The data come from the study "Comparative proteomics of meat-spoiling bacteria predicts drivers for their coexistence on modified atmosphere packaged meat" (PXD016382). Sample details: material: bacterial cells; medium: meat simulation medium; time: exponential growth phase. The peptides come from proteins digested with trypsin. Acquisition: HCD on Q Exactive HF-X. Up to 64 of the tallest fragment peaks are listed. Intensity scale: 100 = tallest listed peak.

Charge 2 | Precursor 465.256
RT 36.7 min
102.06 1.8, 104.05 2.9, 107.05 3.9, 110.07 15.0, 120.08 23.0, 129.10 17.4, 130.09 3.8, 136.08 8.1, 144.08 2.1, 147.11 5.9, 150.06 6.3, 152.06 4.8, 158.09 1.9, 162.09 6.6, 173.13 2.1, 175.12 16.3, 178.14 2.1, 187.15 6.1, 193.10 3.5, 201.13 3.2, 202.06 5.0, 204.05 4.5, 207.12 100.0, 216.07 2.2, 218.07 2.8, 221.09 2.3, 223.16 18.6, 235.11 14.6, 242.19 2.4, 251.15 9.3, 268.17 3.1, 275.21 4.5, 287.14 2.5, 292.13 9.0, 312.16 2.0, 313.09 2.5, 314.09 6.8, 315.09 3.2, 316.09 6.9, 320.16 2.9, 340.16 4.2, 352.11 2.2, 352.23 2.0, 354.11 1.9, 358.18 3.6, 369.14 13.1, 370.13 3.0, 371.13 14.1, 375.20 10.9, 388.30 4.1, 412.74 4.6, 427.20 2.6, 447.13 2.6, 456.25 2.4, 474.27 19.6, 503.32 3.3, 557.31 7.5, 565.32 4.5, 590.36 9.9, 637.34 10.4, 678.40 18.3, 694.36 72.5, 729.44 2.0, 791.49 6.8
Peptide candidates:
1. [-17.0265]-QDLSDLKK 90%
PTMs: cyclisation to pyroglutamate on the N-terminus | Theoretical neutral mass: 928.4866 Da | Share of listed intensity explained: 10% | Bonds covered: 6 of 7 | Observed mass: 928.497 Da
Fragment assignments: 129.10: y1-H2O | 130.09: y1-NH3 | 147.11: y1 | 275.21: y2 | 312.16: a3 | 340.16: b3 | 352.23: y6²⁺ | 388.30: y3 | 456.25: prec-H2O²⁺ | 503.32: y4 | 590.36: y5
Looks chimeric with: SFGYVAER (2+), giving 175.12: y1 | 235.11: b2 | 292.13: b3 | 375.20: y3 | 474.27: y4 | 637.34: y5 | 694.36: y6